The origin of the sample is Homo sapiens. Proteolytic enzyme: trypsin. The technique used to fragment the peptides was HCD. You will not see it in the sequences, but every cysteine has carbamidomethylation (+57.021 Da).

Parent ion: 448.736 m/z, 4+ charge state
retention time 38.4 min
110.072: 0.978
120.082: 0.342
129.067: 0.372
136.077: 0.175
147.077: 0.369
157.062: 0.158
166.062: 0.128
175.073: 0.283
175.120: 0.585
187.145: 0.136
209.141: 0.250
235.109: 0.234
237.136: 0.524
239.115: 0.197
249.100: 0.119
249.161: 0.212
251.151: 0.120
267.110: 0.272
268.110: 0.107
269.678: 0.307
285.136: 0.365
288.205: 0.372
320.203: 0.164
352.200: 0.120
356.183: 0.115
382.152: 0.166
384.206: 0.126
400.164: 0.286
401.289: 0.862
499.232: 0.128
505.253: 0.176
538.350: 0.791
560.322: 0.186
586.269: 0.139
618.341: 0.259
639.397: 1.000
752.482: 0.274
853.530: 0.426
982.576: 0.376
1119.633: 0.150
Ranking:
1) SSDFHVHQ[Deamidated]TITHLLR, 0.99
Share of listed intensity explained: 81%
Bond coverage: 10 of 14
Protein match: Polyunsaturated fatty acid 5-lipoxygenase (ALOX5, P09917)
Location: 357-371
Measured neutral mass: 1790.915 Da
Stretches of unproven order: D3-V6
Identified fragments: y1 at 175.120, y2 at 288.205, y3 at 401.289, y4 at 538.350, y4++ at 269.678, y5 at 639.397, y5++ at 320.203, y6 at 752.482, y7 at 853.530, y8 at 982.576, y9 at 1119.633, y9++ at 560.322, b2 at 175.073, b2-H2O at 157.062, a2 at 147.077, internal-HV-CO at 209.141, internal-HV at 237.136, internal-TH at 239.115, internal-HL at 251.151, internal-HQ[Deamidated] at 267.110, internal-FH at 285.136, internal-ITH at 352.200, internal-FHV at 384.206, internal-DFH at 400.164, internal-DFHV at 499.232, imm H at 110.072, imm F at 120.082